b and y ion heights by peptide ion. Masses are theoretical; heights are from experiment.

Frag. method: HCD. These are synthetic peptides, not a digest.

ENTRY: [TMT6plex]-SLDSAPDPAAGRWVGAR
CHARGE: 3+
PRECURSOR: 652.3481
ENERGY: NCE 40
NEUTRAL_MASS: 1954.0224
#1 add_peak(175.119, 17) "y1"
#2 add_peak(303.178, 3) "y3"
#3 add_peak(317.202, 7) "b1"
#4 add_peak(401.228, 1) "y7²⁺"
#5 add_peak(402.246, 2) "y4"
#6 add_peak(430.286, 5) "b2"
#7 add_peak(436.746, 1) "y8²⁺"
#8 add_peak(472.265, 2) "y9²⁺"
#9 add_peak(520.791, 100) "y10²⁺"
#10 add_peak(545.313, 25) "b3"
#11 add_peak(588.325, 7) "y5"
#12 add_peak(626.831, 1) "y12²⁺"
#13 add_peak(632.345, 17) "b4"
#14 add_peak(703.382, 17) "b5"
#15 add_peak(705.865, 4) "y14²⁺"
#16 add_peak(800.435, 1) "b6"
#17 add_peak(801.448, 1) "y7"
#18 add_peak(855.444, 14) "b15²⁺"
#19 add_peak(915.462, 25) "b7"
#20 add_peak(1040.575, 4) "y10"

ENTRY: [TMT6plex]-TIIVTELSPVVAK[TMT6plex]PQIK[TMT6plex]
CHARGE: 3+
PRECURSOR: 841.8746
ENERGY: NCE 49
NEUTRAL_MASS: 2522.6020
#1 add_peak(331.218, 100) "b1"
#2 add_peak(376.276, 32) "y1"
#3 add_peak(444.302, 100) "b2"
#4 add_peak(489.360, 23) "y2"
#5 add_peak(557.386, 80) "b3"
#6 add_peak(617.418, 6) "y3"
#7 add_peak(656.454, 41) "b4"
#8 add_peak(714.471, 39) "y4"
#9 add_peak(757.502, 21) "b5"
#10 add_peak(886.545, 23) "b6"
#11 add_peak(999.629, 5) "b7"
#12 add_peak(1071.729, 2) "y5"
#13 add_peak(1086.661, 4) "b8"
#14 add_peak(1241.835, 1) "y7"

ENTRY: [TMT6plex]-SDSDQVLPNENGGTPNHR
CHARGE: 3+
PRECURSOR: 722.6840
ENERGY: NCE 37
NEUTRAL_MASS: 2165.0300
#1 add_peak(175.119, 10) "y1"
#2 add_peak(262.140, 2) "y4²⁺"
#3 add_peak(312.178, 5) "y2"
#4 add_peak(317.202, 1) "b1"
#5 add_peak(426.221, 2) "y3"
#6 add_peak(432.229, 8) "b2"
#7 add_peak(519.261, 6) "b3"
#8 add_peak(523.274, 20) "y4"
#9 add_peak(548.250, 2) "y10²⁺"
#10 add_peak(596.776, 13) "y11²⁺"
#11 add_peak(624.321, 4) "y5"
#12 add_peak(634.288, 37) "b4"
#13 add_peak(653.318, 2) "y12²⁺"
#14 add_peak(681.343, 6) "y6"
#15 add_peak(738.364, 15) "y7"
#16 add_peak(762.347, 100) "b5"
#17 add_peak(852.407, 17) "y8"
#18 add_peak(861.415, 67) "b6"
#19 add_peak(974.499, 26) "b7"
#20 add_peak(981.450, 9) "y9"
#21 add_peak(1095.493, 7) "y10"
#22 add_peak(1192.545, 41) "y11"
#23 add_peak(1305.629, 2) "y12"

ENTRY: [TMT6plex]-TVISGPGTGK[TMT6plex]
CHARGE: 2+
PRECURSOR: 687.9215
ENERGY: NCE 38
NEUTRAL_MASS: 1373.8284
#1 add_peak(331.218, 12) "b1"
#2 add_peak(376.276, 8) "y1"
#3 add_peak(430.286, 17) "b2"
#4 add_peak(433.297, 5) "y2"
#5 add_peak(534.345, 2) "y3"
#6 add_peak(543.370, 10) "b3"
#7 add_peak(630.402, 7) "b4"
#8 add_peak(688.419, 100) "y5"
#9 add_peak(745.441, 9) "y6"
#10 add_peak(832.473, 13) "y7"
#11 add_peak(945.557, 6) "y8"
#12 add_peak(1044.625, 3) "y9"

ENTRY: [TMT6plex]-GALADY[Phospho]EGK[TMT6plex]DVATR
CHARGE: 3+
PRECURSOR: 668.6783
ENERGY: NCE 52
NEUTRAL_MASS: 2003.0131
#1 add_peak(175.119, 100) "y1"
#2 add_peak(276.167, 17) "y2"
#3 add_peak(287.192, 58) "b1"
#4 add_peak(347.204, 21) "y3"
#5 add_peak(358.229, 93) "b2"
#6 add_peak(446.272, 72) "y4"
#7 add_peak(471.313, 47) "b3"
#8 add_peak(488.293, 2) "y7²⁺"
#9 add_peak(542.350, 18) "b4"
#10 add_peak(561.299, 7) "y5"
#11 add_peak(657.377, 48) "b5"
#12 add_peak(779.881, 1) "b10²⁺"
#13 add_peak(900.407, 2) "b6"
#14 add_peak(1029.449, 1) "b7"

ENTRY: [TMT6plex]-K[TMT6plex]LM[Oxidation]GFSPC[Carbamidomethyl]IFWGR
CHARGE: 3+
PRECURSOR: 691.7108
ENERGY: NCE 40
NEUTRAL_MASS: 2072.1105
#1 add_peak(175.119, 59) "y1"
#2 add_peak(232.140, 21) "y2"
#3 add_peak(294.218, 53) "b1²⁺"
#4 add_peak(350.760, 40) "b2²⁺"
#5 add_peak(418.220, 24) "y3"
#6 add_peak(424.277, 7) "b3²⁺"
#7 add_peak(452.788, 9) "b4²⁺"
#8 add_peak(468.231, 11) "y7²⁺"
#9 add_peak(526.322, 11) "b5²⁺"
#10 add_peak(565.288, 42) "y4"
#11 add_peak(569.838, 27) "b6²⁺"
#12 add_peak(587.428, 23) "b1"
#13 add_peak(678.372, 31) "y5"
#14 add_peak(698.380, 25) "b8²⁺"
#15 add_peak(700.512, 9) "b2"
#16 add_peak(754.922, 3) "b9²⁺"
#17 add_peak(828.456, 1) "b10²⁺"
#18 add_peak(838.403, 34) "y6"
#19 add_peak(935.456, 100) "y7"
#20 add_peak(1022.488, 36) "y8"
#21 add_peak(1051.637, 3) "b5"
#22 add_peak(1138.669, 4) "b6"
#23 add_peak(1169.556, 13) "y9"
#24 add_peak(1226.578, 43) "y10"

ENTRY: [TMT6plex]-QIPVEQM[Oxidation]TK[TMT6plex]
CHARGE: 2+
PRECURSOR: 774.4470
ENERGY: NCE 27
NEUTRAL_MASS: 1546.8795
#1 add_peak(358.229, 45) "b1"
#2 add_peak(376.276, 20) "y1"
#3 add_peak(471.313, 100) "b2"
#4 add_peak(477.323, 5) "y2"
#5 add_peak(539.294, 9) "y7²⁺"
#6 add_peak(595.836, 5) "y8²⁺"
#7 add_peak(667.434, 7) "b4"
#8 add_peak(752.417, 21) "y4"
#9 add_peak(796.477, 8) "b5"
#10 add_peak(1077.581, 53) "y7"
#11 add_peak(1190.665, 6) "y8"

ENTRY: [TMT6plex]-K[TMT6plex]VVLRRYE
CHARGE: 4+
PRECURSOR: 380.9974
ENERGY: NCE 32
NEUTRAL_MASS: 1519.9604
#1 add_peak(148.060, 11) "y1"
#2 add_peak(294.218, 40) "b1²⁺"
#3 add_peak(311.124, 7) "y2"
#4 add_peak(343.752, 100) "b2²⁺"
#5 add_peak(352.255, 15) "b5³⁺"
#6 add_peak(368.709, 3) "y5²⁺"
#7 add_peak(393.286, 84) "b3²⁺"
#8 add_peak(404.289, 26) "b6³⁺"
#9 add_peak(418.243, 5) "y6²⁺"
#10 add_peak(449.828, 13) "b4²⁺"
#11 add_peak(458.643, 7) "b7³⁺"
#12 add_peak(467.225, 12) "y3"
#13 add_peak(467.777, 26) "y7²⁺"
#14 add_peak(527.879, 5) "b5²⁺"

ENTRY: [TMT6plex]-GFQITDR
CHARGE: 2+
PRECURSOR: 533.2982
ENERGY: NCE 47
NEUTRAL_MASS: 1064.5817
#1 add_peak(175.119, 100) "y1"
#2 add_peak(287.192, 21) "b1"
#3 add_peak(290.146, 7) "y2"
#4 add_peak(391.194, 5) "y3"
#5 add_peak(434.260, 30) "b2"
#6 add_peak(504.278, 3) "y4"
#7 add_peak(562.319, 35) "b3"
#8 add_peak(632.336, 1) "y5"
#9 add_peak(675.403, 3) "b4"

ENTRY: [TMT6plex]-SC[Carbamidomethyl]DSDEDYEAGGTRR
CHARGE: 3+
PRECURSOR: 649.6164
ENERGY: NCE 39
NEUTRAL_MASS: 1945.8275
#1 add_peak(166.114, 1) "y2²⁺"
#2 add_peak(175.119, 52) "y1"
#3 add_peak(216.638, 1) "y3²⁺"
#4 add_peak(245.148, 3) "y4²⁺"
#5 add_peak(273.659, 8) "y5²⁺"
#6 add_peak(309.178, 43) "y6²⁺"
#7 add_peak(317.202, 14) "b1"
#8 add_peak(331.220, 2) "y2"
#9 add_peak(373.699, 8) "y7²⁺"
#10 add_peak(455.230, 70) "y8²⁺"
#11 add_peak(477.233, 15) "b2"
#12 add_peak(489.289, 3) "y4"
#13 add_peak(512.744, 11) "y9²⁺"
#14 add_peak(546.311, 11) "y5"
#15 add_peak(577.265, 24) "y10²⁺"
#16 add_peak(592.260, 57) "b3"
#17 add_peak(617.348, 16) "y6"
#18 add_peak(634.779, 2) "y11²⁺"
#19 add_peak(678.295, 18) "y12²⁺"
#20 add_peak(679.292, 21) "b4"
#21 add_peak(735.808, 2) "y13²⁺"
#22 add_peak(746.390, 6) "y7"
#23 add_peak(794.319, 77) "b5"
#24 add_peak(815.824, 3) "y14²⁺"
#25 add_peak(886.865, 5) "b14²⁺"
#26 add_peak(909.454, 6) "y8"
#27 add_peak(923.361, 20) "b6"
#28 add_peak(1024.481, 2) "y9"
#29 add_peak(1038.388, 100) "b7"
#30 add_peak(1153.523, 1) "y10"
#31 add_peak(1201.452, 9) "b8"
#32 add_peak(1330.494, 4) "b9"

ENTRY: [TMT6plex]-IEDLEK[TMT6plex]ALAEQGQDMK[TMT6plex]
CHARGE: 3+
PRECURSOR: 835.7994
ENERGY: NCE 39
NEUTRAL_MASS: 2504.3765
#1 add_peak(343.254, 36) "b1"
#2 add_peak(376.276, 48) "y1"
#3 add_peak(472.297, 27) "b2"
#4 add_peak(507.316, 100) "y2"
#5 add_peak(587.324, 85) "b3"
#6 add_peak(593.858, 40) "b6²⁺"
#7 add_peak(622.343, 21) "y3"
#8 add_peak(629.376, 54) "b7²⁺"
#9 add_peak(685.918, 47) "b8²⁺"
#10 add_peak(700.408, 13) "b4"
#11 add_peak(721.437, 34) "b9²⁺"
#12 add_peak(750.402, 11) "y4"
#13 add_peak(785.958, 30) "b10²⁺"
#14 add_peak(807.423, 39) "y5"
#15 add_peak(829.450, 24) "b5"
#16 add_peak(838.974, 10) "y11²⁺"
#17 add_peak(849.988, 15) "b11²⁺"
#18 add_peak(878.498, 7) "b12²⁺"
#19 add_peak(903.495, 4) "y12²⁺"
#20 add_peak(935.482, 16) "y6"
#21 add_peak(942.528, 5) "b13²⁺"
#22 add_peak(960.037, 14) "y13²⁺"
#23 add_peak(1000.041, 28) "b14²⁺"
#24 add_peak(1017.551, 3) "y14²⁺"
#25 add_peak(1064.524, 19) "y7"
#26 add_peak(1065.561, 7) "b15²⁺"
#27 add_peak(1082.072, 8) "y15²⁺"
#28 add_peak(1135.562, 18) "y8"
#29 add_peak(1186.708, 5) "b6"
#30 add_peak(1248.646, 8) "y9"
#31 add_peak(1257.745, 6) "b7"
#32 add_peak(1319.683, 6) "y10"
#33 add_peak(1370.830, 2) "b8"
#34 add_peak(1441.867, 3) "b9"

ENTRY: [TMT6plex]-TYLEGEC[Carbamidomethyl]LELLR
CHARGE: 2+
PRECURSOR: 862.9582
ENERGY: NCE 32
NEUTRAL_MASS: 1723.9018
#1 add_peak(175.119, 91) "y1"
#2 add_peak(288.203, 12) "y2"
#3 add_peak(331.218, 84) "b1"
#4 add_peak(401.287, 57) "y3"
#5 add_peak(402.226, 3) "y6²⁺"
#6 add_peak(494.281, 61) "b2"
#7 add_peak(530.330, 8) "y4"
#8 add_peak(607.365, 63) "b3"
#9 add_peak(643.414, 7) "y5"
#10 add_peak(736.408, 90) "b4"
#11 add_peak(793.429, 15) "b5"
#12 add_peak(803.444, 45) "y6"
#13 add_peak(922.472, 64) "b6"
#14 add_peak(932.487, 9) "y7"
#15 add_peak(989.508, 100) "y8"
#16 add_peak(1082.503, 47) "b7"
#17 add_peak(1118.551, 61) "y9"
#18 add_peak(1195.587, 25) "b8"
#19 add_peak(1231.635, 55) "y10"
#20 add_peak(1324.629, 84) "b9"
#21 add_peak(1394.698, 85) "y11"
#22 add_peak(1437.713, 37) "b10"
#23 add_peak(1550.797, 33) "b11"

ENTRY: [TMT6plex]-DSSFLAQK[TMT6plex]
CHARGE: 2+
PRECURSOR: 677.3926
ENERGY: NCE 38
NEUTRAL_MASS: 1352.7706
#1 add_peak(345.197, 95) "b1"
#2 add_peak(376.276, 100) "y1"
#3 add_peak(432.229, 37) "b2"
#4 add_peak(504.334, 64) "y2"
#5 add_peak(519.261, 63) "b3"
#6 add_peak(575.371, 87) "y3"
#7 add_peak(666.330, 89) "b4"
#8 add_peak(688.456, 38) "y4"
#9 add_peak(779.414, 73) "b5"
#10 add_peak(835.524, 16) "y5"
#11 add_peak(850.451, 45) "b6"
#12 add_peak(922.556, 13) "y6"
#13 add_peak(978.509, 24) "b7"
#14 add_peak(1009.588, 21) "y7"